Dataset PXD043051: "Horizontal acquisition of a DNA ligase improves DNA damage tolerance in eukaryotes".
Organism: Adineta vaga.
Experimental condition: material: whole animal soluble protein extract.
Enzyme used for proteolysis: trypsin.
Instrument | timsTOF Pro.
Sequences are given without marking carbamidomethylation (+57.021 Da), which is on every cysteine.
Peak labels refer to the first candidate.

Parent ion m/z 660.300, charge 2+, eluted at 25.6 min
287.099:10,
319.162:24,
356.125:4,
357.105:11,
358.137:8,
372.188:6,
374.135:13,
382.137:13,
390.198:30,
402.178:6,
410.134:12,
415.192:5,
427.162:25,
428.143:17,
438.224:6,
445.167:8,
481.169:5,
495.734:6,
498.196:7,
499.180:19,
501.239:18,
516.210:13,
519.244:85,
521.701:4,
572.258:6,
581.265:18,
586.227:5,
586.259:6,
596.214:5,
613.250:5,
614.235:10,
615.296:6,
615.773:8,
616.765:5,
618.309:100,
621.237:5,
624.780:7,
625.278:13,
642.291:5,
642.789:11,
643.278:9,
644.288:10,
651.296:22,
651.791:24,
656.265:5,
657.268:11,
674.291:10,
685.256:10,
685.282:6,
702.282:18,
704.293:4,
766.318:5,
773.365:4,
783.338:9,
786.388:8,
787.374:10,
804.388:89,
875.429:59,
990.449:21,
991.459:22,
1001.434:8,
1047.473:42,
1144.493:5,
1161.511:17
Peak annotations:
y3: 319.162
y4: 390.198
y5: 519.244
y6: 618.309
y7: 804.388
y8: 875.429
y8++: 438.224
y9: 990.449
y9++: 495.734
y10: 1047.473
y11: 1161.511
y11++: 581.265
y12++: 624.780
b5: 445.167
b6: 516.210
b7: 702.282
b10: 1001.434
y4-H2O: 372.188
y5-H2O: 501.239
y7-H2O: 786.388
y7-NH3: 787.374
y11-NH3: 1144.493
y11-H2O++: 572.258
y12-H2O++: 615.773
b5-H2O: 427.162
b5-NH3: 428.143
b6-H2O: 498.196
b6-NH3: 499.180
b7-NH3: 685.256
b8-H2O: 783.338
a7: 674.291
p-H2O++: 651.296
p-NH3++: 651.791
int. NGD: 287.099
int. NGDA: 358.137
y9 iso1: 991.459
Leading candidate: ASNGDAWVEAN(+0.98)GK 95%
Calculated mass: 1318.5790 Da; Intensity explained: 80%; Bonds covered: 10 of 12; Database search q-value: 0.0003; Order taken from the database: N11-K13